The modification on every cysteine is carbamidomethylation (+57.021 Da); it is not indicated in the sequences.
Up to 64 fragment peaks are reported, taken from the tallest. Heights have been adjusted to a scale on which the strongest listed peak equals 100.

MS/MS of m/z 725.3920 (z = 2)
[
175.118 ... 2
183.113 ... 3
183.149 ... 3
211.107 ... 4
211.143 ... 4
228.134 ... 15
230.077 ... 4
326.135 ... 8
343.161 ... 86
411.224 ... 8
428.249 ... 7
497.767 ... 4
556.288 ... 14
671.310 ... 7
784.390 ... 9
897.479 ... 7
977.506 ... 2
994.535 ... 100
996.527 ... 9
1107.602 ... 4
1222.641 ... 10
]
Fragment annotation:
| m/z | ion |
|---|---|
| 175.118 | y1 |
| 183.149 | int(LP-CO) |
| 211.107 | b2-NH3 |
| 211.143 | int(LP) |
| 228.134 | b2 |
| 230.077 | int(ND) |
| 326.135 | b3-NH3 |
| 343.161 | b3 |
| 497.767 | y8^2+ |
| 556.288 | y4 |
| 671.310 | y5 |
| 784.390 | y6 |
| 897.479 | y7 |
| 977.506 | y8-NH3 |
| 994.535 | y8 |
| 1107.602 | y9 |
| 1222.641 | y10 |
Assignment: LNDLPLIDFFSR (99%)
PTMs: none
Calculated mass: 1448.7664 Da
Precursor mass error: +2.1 ppm
Cleavages seen: 8 of 11
Neutral mass: 1448.769 Da
Residues whose order the peaks leave open: L1-N2, F9-S11

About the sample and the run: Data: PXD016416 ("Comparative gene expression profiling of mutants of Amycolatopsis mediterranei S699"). The analysed material came from Amycolatopsis mediterranei S699. Cells lysed in SDS/DTT buffer with heat-freeze cycles and bead beating, acetone/TCA precipitation, trypsin digestion (in-solution or in-gel), nanoLC C18 reversed-phase with data-dependent MS/MS on an Orbitrap. The sample: material: cells. Digestion enzyme: trypsin. Measured on Q Exactive.